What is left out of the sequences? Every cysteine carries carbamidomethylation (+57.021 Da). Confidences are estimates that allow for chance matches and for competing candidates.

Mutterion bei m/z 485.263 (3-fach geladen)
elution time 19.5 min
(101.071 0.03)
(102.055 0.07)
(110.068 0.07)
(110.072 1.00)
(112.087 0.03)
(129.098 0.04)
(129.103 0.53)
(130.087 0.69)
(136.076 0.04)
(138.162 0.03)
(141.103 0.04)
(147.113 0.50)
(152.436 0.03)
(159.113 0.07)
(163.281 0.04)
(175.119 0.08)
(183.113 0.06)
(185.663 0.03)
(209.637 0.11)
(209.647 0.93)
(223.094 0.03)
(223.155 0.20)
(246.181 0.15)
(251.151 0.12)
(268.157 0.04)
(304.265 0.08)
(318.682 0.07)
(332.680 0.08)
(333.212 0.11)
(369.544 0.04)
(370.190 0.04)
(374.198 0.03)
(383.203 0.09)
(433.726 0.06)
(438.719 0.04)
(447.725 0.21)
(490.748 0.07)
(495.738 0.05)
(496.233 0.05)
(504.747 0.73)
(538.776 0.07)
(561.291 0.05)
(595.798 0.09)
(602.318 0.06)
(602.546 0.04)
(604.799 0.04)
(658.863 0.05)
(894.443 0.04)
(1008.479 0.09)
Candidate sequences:
  HIRQETENISVK, probability 0.99
Theoretical neutral mass: 1452.7685 Da
Matched intensity: 72%
Bonds covered: 10 of 11
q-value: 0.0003
Measured neutral mass: 1452.767 Da
Residues whose order the peaks leave open: R3-Q4
Peak labels: 101.071 imm. Q | 102.055 imm. E | 110.072 imm. H | 112.087 imm. R-NH3 | 129.103 y1-H2O | 130.087 y1-NH3 | 147.113 y1 | 223.155 a2 | 246.181 y2 | 251.151 b2 | 268.157 b4++ | 332.680 b5++ | 333.212 y3 | 374.198 b6-H2O++ | 383.203 b6++ | 438.719 b7-H2O++ | 447.725 b7++ | 495.738 b8-H2O++ | 496.233 b8-NH3++ | 504.747 b8++ | 561.291 b9++ | 595.798 b10-H2O++ | 602.318 y10++ | 604.799 b10++ | 658.863 y11++ | 894.443 b7 | 1008.479 b8

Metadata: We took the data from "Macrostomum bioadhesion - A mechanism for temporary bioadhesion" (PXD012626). Organism: Macrostomum lignano. Recorded for this sample: strain: DV1. Digest: trypsin. Tandem mass spectra were obtained on Q Exactive by means of HCD fragmentation.